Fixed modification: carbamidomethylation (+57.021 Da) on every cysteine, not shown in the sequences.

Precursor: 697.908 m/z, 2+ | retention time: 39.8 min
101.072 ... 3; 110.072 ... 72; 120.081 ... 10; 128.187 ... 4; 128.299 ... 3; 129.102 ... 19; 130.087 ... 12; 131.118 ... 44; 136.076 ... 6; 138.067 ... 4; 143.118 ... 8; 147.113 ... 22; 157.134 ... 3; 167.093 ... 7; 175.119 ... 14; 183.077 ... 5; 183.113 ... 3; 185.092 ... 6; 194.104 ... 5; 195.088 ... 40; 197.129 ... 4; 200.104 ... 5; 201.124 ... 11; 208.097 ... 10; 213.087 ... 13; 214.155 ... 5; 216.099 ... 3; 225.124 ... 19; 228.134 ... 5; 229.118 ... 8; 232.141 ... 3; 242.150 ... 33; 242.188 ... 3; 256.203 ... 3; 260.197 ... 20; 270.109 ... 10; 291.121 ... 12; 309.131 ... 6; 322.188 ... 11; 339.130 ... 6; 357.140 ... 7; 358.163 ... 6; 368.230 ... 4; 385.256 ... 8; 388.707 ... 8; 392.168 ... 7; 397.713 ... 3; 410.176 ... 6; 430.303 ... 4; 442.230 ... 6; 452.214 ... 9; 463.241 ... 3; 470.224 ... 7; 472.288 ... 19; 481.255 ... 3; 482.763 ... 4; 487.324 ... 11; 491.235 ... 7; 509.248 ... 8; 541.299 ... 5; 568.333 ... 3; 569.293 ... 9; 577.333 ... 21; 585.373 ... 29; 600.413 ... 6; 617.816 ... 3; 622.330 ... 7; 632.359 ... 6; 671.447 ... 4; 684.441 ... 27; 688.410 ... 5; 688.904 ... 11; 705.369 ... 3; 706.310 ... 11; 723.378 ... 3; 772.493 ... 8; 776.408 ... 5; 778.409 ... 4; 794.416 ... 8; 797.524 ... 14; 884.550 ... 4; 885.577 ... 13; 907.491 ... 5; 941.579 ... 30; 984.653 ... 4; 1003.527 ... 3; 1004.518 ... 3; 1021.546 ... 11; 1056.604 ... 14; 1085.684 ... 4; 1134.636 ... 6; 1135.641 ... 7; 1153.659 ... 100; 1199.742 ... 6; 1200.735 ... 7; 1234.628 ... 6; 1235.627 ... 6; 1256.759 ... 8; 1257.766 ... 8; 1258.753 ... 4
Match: LQPDGSLVISPLR
ID confidence: 0.99
Mods: none
Elemental formula: C62H107N17O19
Calculated mass: 1393.7929 Da
Matched intensity: 38%
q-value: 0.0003
Precursor neutral mass: 1393.801 Da
Residues whose order the peaks leave open: L1-Q2, P11-L12
Assigned peaks: 101.072 immonium Q; 175.119 y1; 214.155 a2; 225.124 b2-NH3; 242.150 b2; 270.109 internal PDG; 357.140 internal PDGS; 368.230 y3-NH3; 385.256 y3; 470.224 internal PDGSL; 472.288 y4; 568.333 y11-H2O^2; 569.293 internal PDGSLV; 577.333 y11^2; 585.373 y5; 632.359 y12-H2O^2; 684.441 y6; 688.904 p-H2O^2; 797.524 y7; 884.550 y8; 941.579 y9; 1056.604 y10; 1135.641 y11-H2O; 1153.659 y11

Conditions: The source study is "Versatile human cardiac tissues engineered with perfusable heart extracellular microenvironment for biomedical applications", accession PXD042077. The biological source of the sample is Sus scrofa domesticus. Sample details: material: decellularized heart extracellular matrix hydrogel. Proteolytic enzyme: trypsin. Mass spectrometer: Q Exactive HF. Fragmentation method: HCD.